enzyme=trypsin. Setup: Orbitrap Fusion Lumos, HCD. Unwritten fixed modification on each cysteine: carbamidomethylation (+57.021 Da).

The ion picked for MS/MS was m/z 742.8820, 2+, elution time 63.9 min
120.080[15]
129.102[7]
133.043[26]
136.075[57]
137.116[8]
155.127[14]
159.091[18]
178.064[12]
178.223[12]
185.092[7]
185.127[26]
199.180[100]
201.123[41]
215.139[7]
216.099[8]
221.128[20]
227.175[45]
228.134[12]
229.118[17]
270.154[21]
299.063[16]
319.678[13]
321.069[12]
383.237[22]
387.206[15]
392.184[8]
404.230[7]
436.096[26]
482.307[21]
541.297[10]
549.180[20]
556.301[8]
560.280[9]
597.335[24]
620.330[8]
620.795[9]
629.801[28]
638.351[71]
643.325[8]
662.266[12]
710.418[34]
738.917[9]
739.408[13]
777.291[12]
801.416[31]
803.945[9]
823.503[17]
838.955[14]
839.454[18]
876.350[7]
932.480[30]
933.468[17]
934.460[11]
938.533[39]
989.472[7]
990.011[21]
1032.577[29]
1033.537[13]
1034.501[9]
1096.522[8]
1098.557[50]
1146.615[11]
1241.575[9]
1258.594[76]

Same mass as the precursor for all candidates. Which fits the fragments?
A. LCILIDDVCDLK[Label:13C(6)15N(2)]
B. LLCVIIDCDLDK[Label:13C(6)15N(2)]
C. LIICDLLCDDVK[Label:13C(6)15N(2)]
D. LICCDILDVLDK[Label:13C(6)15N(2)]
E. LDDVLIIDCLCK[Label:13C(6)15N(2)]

D, peptide LICCDILDVLDK[Label:13C(6)15N(2)].

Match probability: 0.99
Fragment assignments: 133.043 immonium C(cam); 137.116 y_1-H2O; 155.127 y_1; 199.180 a_2; 201.123 internal DI-CO; 227.175 b_2; 229.118 internal DI; 270.154 y_2; 321.069 internal CC; 383.237 y_3; 387.206 b_3; 436.096 internal CCD; 482.307 y_4; 549.180 internal ICCD; 597.335 y_5; 620.795 y_10-H2O²⁺; 629.801 y_10²⁺; 662.266 b_5; 710.418 y_6; 823.503 y_7; 938.533 y_8; 1098.557 y_9; 1241.575 y_10-NH3; 1258.594 y_10